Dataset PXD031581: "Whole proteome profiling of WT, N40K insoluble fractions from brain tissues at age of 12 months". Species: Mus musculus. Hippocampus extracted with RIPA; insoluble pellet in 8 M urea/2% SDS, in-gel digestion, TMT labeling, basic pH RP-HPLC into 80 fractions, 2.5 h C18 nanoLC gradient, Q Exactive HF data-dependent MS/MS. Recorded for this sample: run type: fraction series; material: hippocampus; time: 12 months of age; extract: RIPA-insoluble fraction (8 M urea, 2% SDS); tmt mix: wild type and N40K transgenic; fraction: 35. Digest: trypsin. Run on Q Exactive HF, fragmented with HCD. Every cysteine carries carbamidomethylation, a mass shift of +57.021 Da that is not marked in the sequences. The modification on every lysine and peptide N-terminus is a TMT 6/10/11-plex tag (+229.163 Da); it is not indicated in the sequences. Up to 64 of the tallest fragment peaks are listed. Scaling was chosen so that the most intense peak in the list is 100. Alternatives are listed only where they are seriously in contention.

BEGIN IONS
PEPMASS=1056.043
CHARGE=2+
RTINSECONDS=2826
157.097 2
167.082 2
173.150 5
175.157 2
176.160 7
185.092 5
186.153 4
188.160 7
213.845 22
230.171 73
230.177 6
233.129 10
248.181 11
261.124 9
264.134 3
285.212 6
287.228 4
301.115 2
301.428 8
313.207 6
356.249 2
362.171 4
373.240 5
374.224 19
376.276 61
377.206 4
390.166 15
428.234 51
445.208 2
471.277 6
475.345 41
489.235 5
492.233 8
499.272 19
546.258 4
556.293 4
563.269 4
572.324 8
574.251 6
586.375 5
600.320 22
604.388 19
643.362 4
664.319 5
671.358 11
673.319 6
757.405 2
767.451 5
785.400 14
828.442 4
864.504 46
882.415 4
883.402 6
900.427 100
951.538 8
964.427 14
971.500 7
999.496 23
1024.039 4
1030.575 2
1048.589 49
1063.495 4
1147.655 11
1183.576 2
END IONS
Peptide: M(+15.99)DATANDVPSPYEVK
Assignment confidence: secure
Modified residues: oxidation on M1
Molecular formula: C86[13C]8H149N19[15N]2O31S
Calculated monoisotopic mass: 2110.0658 Da
Backbone bonds with an ion: 12 of 14
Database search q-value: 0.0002
Labelled peaks: intact tag 230.171, internal-AND 301.115, y1 376.276, b1 377.206, internal-PYE 390.166, b2-64 428.234, internal-PSPY 445.208, y2 475.345, internal-PYEV 489.235, b2 492.233, b3-64 499.272, b3 563.269, internal-PSPYE 574.251, y3-18 586.375, b4-64 600.320, y3 604.388, b4 664.319, b5-64 671.358, internal-PSPYEV 673.319, y4 767.451, b6-64 785.400, y5 864.504, b7-64 900.427, y6 951.538, b7 964.427, b8-64 999.496, parent-64^2+ 1024.039, y7-18 1030.575, y7 1048.589, b8 1063.495, y8 1147.655, b10-64 1183.576